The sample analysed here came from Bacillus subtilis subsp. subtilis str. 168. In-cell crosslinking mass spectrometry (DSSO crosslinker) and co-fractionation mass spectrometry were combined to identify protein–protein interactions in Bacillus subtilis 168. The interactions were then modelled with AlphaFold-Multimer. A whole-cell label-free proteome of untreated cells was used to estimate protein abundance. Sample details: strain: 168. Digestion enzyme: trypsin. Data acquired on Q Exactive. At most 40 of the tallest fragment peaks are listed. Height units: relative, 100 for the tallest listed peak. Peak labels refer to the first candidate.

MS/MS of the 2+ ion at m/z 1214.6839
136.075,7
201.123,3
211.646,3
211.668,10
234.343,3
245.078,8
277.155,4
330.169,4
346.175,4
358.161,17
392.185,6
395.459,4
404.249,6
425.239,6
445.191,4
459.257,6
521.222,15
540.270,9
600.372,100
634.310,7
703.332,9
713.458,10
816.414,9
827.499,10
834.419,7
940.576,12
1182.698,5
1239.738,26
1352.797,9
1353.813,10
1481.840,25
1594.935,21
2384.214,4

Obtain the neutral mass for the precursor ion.
The expression (m/z − 1.00728) × 2 evaluates to 2427.353 Da.

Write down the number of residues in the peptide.
Number of residues: 22.

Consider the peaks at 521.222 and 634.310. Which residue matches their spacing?
The interval measures 113.088 and matches leucine or isoleucine (L/I), residue mass 113.084.

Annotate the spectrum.
y4+: 404.25
y6+: 600.37
y7+: 713.46
y8+: 827.50
y9+: 940.58
y11+: 1182.70
y12+: 1239.74
y13+: 1352.80
y14+: 1481.84
y15+: 1594.94
b2+: 277.16
b3+: 392.19
b4+: 521.22
b5+: 634.31
b7+: 834.42
b6-H2O+: 703.33
b7-H2O+: 816.41
internal LS: 201.12
internal DE: 245.08
internal IDE: 358.16
internal DELS: 445.19
Y immonium: 136.08

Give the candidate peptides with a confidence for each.
YIDELSLIEIGEILNIPVGTVK 99%

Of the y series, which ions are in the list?
y4, y6, y7, y8, y9, y11, y12, y13, y14 and y15.